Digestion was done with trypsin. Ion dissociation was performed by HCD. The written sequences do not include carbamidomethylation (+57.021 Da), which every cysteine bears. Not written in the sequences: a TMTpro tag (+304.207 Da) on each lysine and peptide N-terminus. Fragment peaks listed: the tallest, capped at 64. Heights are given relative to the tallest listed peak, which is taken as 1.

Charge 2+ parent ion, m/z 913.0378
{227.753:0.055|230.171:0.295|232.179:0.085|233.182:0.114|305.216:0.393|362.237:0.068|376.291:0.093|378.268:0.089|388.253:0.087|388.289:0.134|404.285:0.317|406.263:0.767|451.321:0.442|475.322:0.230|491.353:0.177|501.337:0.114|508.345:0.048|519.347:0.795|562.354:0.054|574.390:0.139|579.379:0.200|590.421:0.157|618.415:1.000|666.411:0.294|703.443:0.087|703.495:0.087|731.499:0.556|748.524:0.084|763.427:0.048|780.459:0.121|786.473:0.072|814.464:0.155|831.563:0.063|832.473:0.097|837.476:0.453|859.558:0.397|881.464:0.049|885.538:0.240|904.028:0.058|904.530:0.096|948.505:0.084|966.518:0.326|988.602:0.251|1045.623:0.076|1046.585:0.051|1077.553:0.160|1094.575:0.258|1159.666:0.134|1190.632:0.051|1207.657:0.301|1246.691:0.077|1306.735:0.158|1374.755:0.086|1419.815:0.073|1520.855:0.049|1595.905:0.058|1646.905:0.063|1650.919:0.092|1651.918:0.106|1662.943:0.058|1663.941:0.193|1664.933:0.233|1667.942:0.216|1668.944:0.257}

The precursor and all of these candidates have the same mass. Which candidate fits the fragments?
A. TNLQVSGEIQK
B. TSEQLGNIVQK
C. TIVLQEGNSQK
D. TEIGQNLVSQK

(C)

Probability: 99%
Annotated peaks: 618.415 = b3, 519.347 = b2, 406.263 = b1, 731.499 = b4, 837.476 = y5, 451.321 = y1, 859.558 = b5, 305.216 = intact tag, 966.518 = y6, 1207.657 = y8, 666.411 = y3, 1094.575 = y7, 988.602 = b6, 579.379 = y2, 491.353 = a2, 1077.553 = y7-NH3, 1306.735 = y9, 590.421 = a3, 1159.666 = b8, 780.459 = y4, 501.337 = b2-H2O, 904.530 = prec-NH3²⁺, 378.268 = a1, 1374.755 = b10, 948.505 = y6-H2O, 1246.691 = b9, 1045.623 = b7, 1419.815 = y10, 831.563 = a5, 904.028 = prec-H2O²⁺, 562.354 = y2-NH3, 1190.632 = y8-NH3, 763.427 = y4-NH3